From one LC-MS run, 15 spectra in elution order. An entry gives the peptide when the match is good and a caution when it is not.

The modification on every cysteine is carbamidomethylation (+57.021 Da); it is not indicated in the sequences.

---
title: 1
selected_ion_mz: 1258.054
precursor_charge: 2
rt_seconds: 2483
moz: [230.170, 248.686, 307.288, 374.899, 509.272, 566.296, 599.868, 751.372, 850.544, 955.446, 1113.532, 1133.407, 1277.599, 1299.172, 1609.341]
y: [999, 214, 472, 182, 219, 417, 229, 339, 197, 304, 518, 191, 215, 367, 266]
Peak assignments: y5+ (509.272), y6+ (566.296), y8+ (751.372), y12+ (1113.532)
Sequence: NSQGFSSSSNNQYGTGFGQGSAGFK picked at isotope +1
ID confidence: 40%
Next best: DSQGFSSSSNNQYGTGFGQGSAGFK, 20%; other, 40%
More than one sequence is compatible with the scan.

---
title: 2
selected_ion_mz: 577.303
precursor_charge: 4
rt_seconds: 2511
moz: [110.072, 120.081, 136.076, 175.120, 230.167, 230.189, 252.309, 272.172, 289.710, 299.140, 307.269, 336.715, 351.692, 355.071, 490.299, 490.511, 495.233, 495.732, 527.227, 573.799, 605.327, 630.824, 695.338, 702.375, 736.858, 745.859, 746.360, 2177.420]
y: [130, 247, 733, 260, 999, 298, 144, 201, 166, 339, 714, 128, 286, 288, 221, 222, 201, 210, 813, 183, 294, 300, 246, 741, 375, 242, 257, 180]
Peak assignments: y1+ (175.120), y4+ (490.299), y5+ (605.327), y6+ (702.375), y6++ (351.692), b11++ (630.824), b12++ (695.338), b13++ (745.859), b2-NH3++ (120.081), b6-NH3++ (299.140), b13-H2O++ (736.858), imm. Y (136.076), b13++ iso1 (746.360)
Sequence: RVGEDGRLVYDETLPDTITR picked at isotope +1
ID confidence: 90%
Chemical formula: C98H161N29O35
Calculated mass: 2304.1710 Da

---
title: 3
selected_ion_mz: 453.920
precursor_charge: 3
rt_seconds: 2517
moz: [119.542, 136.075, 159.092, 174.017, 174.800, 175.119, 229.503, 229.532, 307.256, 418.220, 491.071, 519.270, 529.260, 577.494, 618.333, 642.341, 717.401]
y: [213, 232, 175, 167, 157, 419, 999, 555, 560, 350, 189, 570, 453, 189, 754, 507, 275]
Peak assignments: y1+ (175.119), y3+ (418.220), y4+ (519.270), y5+ (618.333), y6+ (717.401), b5+ (529.260), b6+ (642.341), imm. W (159.092)
Sequence: KDDAVIVVTGWR picked at isotope +1
ID confidence: 99%
Chemical formula: C61H99N17O18
Calculated mass: 1357.7354 Da

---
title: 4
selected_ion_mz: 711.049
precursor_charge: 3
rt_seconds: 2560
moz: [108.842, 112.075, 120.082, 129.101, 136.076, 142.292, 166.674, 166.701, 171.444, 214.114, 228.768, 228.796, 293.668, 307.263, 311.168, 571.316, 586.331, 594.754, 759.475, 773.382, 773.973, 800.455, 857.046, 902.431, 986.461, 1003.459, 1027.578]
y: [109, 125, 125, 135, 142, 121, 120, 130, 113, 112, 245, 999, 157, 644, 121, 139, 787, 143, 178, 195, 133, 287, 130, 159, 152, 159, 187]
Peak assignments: y5+ (586.331), y5++ (293.668), y7+ (800.455), y9+ (1027.578), b7+ (773.382), b8+ (902.431), b9+ (1003.459), b9-NH3+ (986.461)
Sequence: IRTDTADETVNLTIPVSQR picked at isotope +2
ID confidence: 90%
Chemical formula: C89H153N27O33
Calculated mass: 2128.1124 Da

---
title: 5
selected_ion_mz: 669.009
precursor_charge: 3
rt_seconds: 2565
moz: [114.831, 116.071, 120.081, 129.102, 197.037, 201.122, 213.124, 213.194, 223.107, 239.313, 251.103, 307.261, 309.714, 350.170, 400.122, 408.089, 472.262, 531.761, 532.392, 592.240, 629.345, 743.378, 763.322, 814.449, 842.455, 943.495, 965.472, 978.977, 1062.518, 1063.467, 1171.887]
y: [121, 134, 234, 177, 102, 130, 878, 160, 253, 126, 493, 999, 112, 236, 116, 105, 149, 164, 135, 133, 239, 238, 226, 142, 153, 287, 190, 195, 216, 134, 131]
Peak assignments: y9+ (965.472), y10+ (1062.518), y10++ (531.761), b3++ (201.122), b5+ (629.345), b7+ (743.378), b8+ (842.455), b9+ (943.495), b9++ (472.262), y1-H2O+ (129.102), imm. F (120.081)
Sequence: RPFLN(deam)GGVTPAEVDTM(ox)VGK
ID confidence: 80%
Next best: other, 20%

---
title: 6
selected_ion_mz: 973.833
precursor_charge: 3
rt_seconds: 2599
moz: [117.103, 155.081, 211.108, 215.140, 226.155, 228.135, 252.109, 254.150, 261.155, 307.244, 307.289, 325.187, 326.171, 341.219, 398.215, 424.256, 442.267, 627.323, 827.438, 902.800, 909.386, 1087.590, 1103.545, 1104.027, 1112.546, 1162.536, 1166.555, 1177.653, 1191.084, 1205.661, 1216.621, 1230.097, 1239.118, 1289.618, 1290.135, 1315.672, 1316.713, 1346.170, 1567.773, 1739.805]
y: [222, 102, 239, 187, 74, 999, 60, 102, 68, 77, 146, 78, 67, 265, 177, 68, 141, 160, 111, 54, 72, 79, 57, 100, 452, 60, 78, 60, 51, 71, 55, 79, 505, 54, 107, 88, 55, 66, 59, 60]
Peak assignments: y2+ (261.155), y3+ (398.215), y5+ (627.323), y7+ (827.438), y9+ (1087.590), y10+ (1216.621), y13+ (1567.773), y19++ (1112.546), y22++ (1239.118), y24++ (1346.170), b2+ (228.135), b3+ (341.219), b4+ (442.267), y19-H2O++ (1103.545), y19-NH3++ (1104.027), y22-H2O++ (1230.097), b2-NH3+ (211.108), b4-H2O+ (424.256), internal PG (155.081), internal LT (215.140), internal HN (252.109), internal PGV (254.150)
Sequence: VQLTPGVPYSHTAHDVELFTVTQHNK picked at isotope +1
ID confidence: 90%
Chemical formula: C131H200N36O40
Calculated mass: 2917.4723 Da

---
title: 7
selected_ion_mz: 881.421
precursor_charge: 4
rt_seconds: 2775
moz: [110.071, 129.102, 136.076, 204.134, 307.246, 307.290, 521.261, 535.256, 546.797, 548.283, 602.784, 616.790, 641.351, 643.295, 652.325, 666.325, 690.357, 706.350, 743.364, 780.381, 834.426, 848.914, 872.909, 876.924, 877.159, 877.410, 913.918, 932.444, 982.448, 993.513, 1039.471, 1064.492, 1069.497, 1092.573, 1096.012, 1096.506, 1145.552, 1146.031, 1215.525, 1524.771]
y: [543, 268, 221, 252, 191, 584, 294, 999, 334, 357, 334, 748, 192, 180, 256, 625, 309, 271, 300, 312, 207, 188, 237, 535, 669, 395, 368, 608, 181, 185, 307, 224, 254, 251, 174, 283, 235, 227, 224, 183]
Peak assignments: y2+ (204.134), y6+ (690.357), y8+ (993.513), y9++ (546.797), y13+ (1524.771), y16++ (913.918), y17++ (982.448), y18++ (1039.471), y19++ (1096.012), y20++ (1145.552), b4+ (548.283), b6+ (706.350), b8+ (932.444), b9+ (1069.497), b9++ (535.256), b10++ (616.790), b11++ (666.325), b21++ (1215.525), y1-H2O+ (129.102), prec-NH3++++ (876.924), imm. H (110.071), imm. Y (136.076), y19++ iso1 (1096.506)
Sequence: YRLDGTPEHYVINHACATSEDVFRPFNQGK picked at isotope +1
ID confidence: 80%
Next best: YRLDGTPEHYVIN(deam)HACATSEDVFRPFNQGK, 10%
A deamidated peptide is hard to tell from a heavier isotope of the unmodified one.

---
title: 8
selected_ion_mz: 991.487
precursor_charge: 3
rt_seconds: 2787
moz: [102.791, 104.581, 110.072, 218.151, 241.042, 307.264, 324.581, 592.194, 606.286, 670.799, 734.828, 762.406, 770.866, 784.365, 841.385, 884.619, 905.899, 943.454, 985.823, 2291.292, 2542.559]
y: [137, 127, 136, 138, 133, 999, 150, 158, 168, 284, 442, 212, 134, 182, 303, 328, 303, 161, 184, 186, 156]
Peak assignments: y2+ (218.151), b9+ (943.454), b11++ (606.286), b12++ (670.799), b13++ (734.828), b14++ (784.365), b15++ (841.385), b16++ (905.899), imm. H (110.072)
Sequence: RAGEAELSEMHEQVNELSANTASLSVAK picked at isotope +1
ID confidence: 90%
Chemical formula: C122H203N37O47S
Calculated mass: 2970.4353 Da

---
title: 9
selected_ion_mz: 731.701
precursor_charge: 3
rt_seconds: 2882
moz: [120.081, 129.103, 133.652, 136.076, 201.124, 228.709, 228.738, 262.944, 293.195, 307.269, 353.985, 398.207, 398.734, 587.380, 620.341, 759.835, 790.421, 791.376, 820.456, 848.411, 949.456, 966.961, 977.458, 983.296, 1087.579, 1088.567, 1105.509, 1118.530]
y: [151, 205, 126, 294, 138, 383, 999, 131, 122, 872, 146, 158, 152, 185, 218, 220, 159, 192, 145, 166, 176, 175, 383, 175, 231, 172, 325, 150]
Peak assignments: y5+ (587.380), y10+ (1087.579), b6+ (791.376), b7+ (848.411), b8+ (977.458), b9+ (1105.509), b17++ (966.961), y1-H2O+ (129.103), a8+ (949.456), imm. F (120.081)
Sequence: VCLRFDGEQPSNMAVVELK picked at isotope +1
ID confidence: 90%
Chemical formula: C94H154N26O30S2
Calculated mass: 2191.0766 Da

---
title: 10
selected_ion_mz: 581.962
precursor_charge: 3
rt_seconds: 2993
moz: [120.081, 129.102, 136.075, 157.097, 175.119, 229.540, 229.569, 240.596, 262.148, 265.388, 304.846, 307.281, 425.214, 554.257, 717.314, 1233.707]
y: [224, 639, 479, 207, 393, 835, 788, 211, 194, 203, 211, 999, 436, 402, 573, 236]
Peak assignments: y1+ (175.119), y2+ (262.148), y3+ (425.214), y4+ (554.257), y5+ (717.314), b2+ (157.097), a2+ (129.102), imm. Y (136.075)
Sequence: GVLNTISNLNYEYSR picked at isotope +1
ID confidence: 90%
Chemical formula: C76H119N21O26
Calculated mass: 1741.8635 Da

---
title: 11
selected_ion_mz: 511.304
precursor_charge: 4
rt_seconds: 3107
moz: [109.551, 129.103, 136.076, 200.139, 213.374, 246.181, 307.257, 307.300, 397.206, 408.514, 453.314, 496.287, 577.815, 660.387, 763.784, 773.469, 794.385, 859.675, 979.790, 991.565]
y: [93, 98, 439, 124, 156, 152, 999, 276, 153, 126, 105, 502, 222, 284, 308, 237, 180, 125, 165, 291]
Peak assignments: y2+ (246.181), y6+ (660.387), y7+ (773.469), b10+ (991.565), b10++ (496.287), b11++ (577.815), y1-H2O+ (129.103), imm. Y (136.076)
Sequence: KPRPGVAIGDYILDLSVVK picked at isotope +2
ID confidence: 90%
Chemical formula: C94H158N24O26
Calculated mass: 2039.1779 Da

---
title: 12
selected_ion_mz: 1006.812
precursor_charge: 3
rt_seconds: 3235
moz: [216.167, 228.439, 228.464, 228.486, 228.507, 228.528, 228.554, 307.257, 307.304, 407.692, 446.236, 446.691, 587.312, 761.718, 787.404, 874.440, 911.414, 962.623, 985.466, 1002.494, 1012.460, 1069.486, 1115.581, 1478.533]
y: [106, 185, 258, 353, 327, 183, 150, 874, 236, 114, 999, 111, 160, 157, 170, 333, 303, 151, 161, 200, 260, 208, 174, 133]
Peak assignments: y4+ (446.236), y7+ (787.404), y8+ (874.440), y9+ (1002.494), y10+ (1115.581), b7+ (911.414), b8+ (1012.460), b9+ (1069.486), y9-NH3+ (985.466)
Sequence: REDYTFVTGPSEYEDILQSNNLPSSR picked at isotope +1
ID confidence: 90%
Chemical formula: C130H197N35O48
Calculated mass: 3016.4050 Da

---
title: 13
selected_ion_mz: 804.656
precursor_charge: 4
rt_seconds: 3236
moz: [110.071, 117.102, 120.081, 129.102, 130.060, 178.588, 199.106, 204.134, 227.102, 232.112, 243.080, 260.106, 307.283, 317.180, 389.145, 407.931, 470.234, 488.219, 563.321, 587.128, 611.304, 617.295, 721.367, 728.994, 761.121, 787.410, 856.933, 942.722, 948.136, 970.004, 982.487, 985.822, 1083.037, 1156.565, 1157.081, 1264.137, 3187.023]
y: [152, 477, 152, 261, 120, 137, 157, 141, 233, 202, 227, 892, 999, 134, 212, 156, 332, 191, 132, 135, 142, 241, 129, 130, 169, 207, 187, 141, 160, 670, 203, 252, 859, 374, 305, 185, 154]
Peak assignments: y2+ (204.134), y4+ (470.234), y5+ (617.295), y7+ (787.410), y14++ (856.933), y16++ (970.004), y18++ (1083.037), y19++ (1156.565), y21++ (1264.137), y24+++ (948.136), y25+++ (985.822), b2+ (260.106), b4+ (488.219), y1-H2O+ (129.102), a2+ (232.112), internal PE-CO (199.106), internal PE (227.102), internal TSK (317.180), internal CLD (389.145), imm. H (110.071), imm. F (120.081)
Sequence: VCLDVTSKFPEPEWERLNNLAVFHEGK picked at isotope +1
ID confidence: 90%
Chemical formula: C145H220N38O43S
Calculated mass: 3213.5917 Da

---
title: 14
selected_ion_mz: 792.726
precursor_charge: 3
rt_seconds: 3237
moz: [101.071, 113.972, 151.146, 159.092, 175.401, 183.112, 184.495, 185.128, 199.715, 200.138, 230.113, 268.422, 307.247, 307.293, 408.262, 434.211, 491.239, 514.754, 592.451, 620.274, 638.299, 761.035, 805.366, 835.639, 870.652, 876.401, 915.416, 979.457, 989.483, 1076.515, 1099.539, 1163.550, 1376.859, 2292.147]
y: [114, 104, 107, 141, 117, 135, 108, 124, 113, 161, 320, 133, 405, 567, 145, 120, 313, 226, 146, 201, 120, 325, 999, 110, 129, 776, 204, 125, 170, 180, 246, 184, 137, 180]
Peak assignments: y4+ (491.239), y7+ (805.366), y8+ (876.401), y9+ (989.483), y10+ (1076.515), y11+ (1163.550), b7+ (915.416), b9+ (1099.539), a1+ (101.071), a2+ (200.138), internal LA (185.128), imm. W (159.092)
Sequence: QVWVNCQLALSSLAGQEGCVR picked at isotope +1
ID confidence: 99%
Chemical formula: C100H163N31O32S2
Calculated mass: 2374.1522 Da

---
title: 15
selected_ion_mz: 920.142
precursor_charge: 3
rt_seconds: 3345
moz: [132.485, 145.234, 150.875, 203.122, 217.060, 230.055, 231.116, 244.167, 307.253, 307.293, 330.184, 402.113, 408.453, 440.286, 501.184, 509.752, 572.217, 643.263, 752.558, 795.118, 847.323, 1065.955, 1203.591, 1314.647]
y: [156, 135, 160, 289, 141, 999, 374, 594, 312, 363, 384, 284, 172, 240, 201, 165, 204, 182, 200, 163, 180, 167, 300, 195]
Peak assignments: y2+ (244.167), y4+ (440.286), y11+ (1203.591), b2+ (231.116), b3+ (330.184), y12-NH3+ (1314.647), a2+ (203.122)
Sequence: MVVITQGAEDVIVAQGNDTQTFPVPK picked at isotope +1
ID confidence: 60%
Next best: other, 40%

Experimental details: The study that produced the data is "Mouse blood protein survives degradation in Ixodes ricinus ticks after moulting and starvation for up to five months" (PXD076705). The sample is from Ixodes ricinus. The sample: material: whole tick protein extract (pooled ticks). Digestion protease: trypsin. Instrument: Q Exactive HF, HCD.